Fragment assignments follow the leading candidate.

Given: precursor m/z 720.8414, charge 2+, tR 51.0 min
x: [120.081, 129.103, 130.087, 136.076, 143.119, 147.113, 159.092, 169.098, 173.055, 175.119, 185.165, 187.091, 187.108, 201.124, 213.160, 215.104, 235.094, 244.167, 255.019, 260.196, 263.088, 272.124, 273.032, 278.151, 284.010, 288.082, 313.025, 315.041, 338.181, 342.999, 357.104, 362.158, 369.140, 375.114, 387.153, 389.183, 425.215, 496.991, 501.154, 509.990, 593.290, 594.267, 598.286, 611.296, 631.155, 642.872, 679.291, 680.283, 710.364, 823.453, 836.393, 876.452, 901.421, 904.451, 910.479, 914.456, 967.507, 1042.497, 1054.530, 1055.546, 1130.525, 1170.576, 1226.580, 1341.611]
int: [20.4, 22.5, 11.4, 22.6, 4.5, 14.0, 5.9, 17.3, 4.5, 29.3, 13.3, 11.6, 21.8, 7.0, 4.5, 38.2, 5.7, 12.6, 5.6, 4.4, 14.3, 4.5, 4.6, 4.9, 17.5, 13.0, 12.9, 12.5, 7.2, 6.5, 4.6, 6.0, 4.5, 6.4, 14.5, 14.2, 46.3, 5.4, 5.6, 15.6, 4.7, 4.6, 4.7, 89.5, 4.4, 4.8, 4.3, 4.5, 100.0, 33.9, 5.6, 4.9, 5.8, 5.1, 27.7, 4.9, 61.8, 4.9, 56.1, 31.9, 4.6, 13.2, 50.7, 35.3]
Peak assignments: 710.364 -> y(5) | 611.296 -> y(4) | 967.507 -> y(8) | 1054.530 -> y(9) | 1226.580 -> y(11) | 425.215 -> y(3) | 215.104 -> b(2) | 1341.611 -> y(12) | 823.453 -> y(6) | 175.119 -> y(1) | 910.479 -> y(7) | 136.076 -> Imm-Y | 187.108 -> a(2) | 387.153 -> b(4) | 185.165 -> IV-CO internal | 288.082 -> DGD internal | 338.181 -> y(2) | 201.124 -> SI internal | 375.114 -> DGDS internal | 159.092 -> Imm-W | 593.290 -> y(4)-H2O | 594.267 -> y(4)-NH3 | 173.055 -> DG internal | 272.124 -> b(3) | 369.140 -> b(4)-H2O | 213.160 -> IV internal
Top candidate: VDGDSGSIVWSYR
Probability: 0.99
Runners-up: none
Modifications: none | Formula: C63H93N17O22 | Theoretical neutral mass: 1439.6681 Da | Error: +0.1 ppm | Bond coverage: 12 of 12 | Observed mass: 1439.668 Da | Residues the ladder does not order: none

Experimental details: Species sampled: Homo sapiens. Fragmented by HCD.